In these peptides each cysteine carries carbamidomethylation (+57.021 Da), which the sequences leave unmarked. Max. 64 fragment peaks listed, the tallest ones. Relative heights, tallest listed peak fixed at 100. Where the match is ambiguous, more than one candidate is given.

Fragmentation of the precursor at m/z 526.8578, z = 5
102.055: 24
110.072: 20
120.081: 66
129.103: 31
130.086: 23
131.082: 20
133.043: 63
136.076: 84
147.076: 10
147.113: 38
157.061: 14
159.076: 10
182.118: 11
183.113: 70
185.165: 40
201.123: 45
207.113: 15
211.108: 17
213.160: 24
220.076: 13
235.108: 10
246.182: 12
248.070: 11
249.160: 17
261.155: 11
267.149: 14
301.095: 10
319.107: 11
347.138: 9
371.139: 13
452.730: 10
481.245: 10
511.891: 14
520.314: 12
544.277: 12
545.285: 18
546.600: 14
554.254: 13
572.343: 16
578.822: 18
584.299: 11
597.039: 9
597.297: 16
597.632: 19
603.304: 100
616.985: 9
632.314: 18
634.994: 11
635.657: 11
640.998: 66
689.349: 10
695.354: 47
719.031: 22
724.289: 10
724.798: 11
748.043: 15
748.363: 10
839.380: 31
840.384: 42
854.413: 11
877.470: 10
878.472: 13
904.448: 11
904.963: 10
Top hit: EVCSAYLGLHDNDRRLADHFGGK (99%)
Formula: C112H172N36O36S
Share of listed intensity explained: 61%
Bond coverage: 11 of 22
Order not shown by the fragments: E1-C3, H10-D13, R14-D18, H19-F20
Fragment annotation: 147.11 y1 +K, 261.16 y3 +GG, 131.08 y3++, 545.29 y5 +HF, 578.82 y10++, 546.60 y14+++, 584.30 y15+++ +L, 904.45 y16++ +G, 603.30 y16+++, 641.00 y17+++ +L, 695.35 y18+++ +Y, 719.03 y19+++ +A, 748.04 y20+++ +S, 129.10 y1-H2O, 130.09 y1-NH3, 211.11 b2-H2O, 371.14 b3-H2O, 102.06 a1, 201.12 a2, 159.08 internal SA, 207.11 internal AY-CO, 220.08 internal CS-CO, 235.11 internal AY, 248.07 internal CS, 301.10 internal CSA-H2O, 319.11 internal CSA, 347.14 internal VCS, 110.07 imm H, 120.08 imm F, 133.04 imm C(cam), 136.08 imm Y

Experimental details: This sample is of Homo sapiens origin. The sample: method: Q Exactive, LC-MS/MS. Spectra were acquired by HCD fragmentation.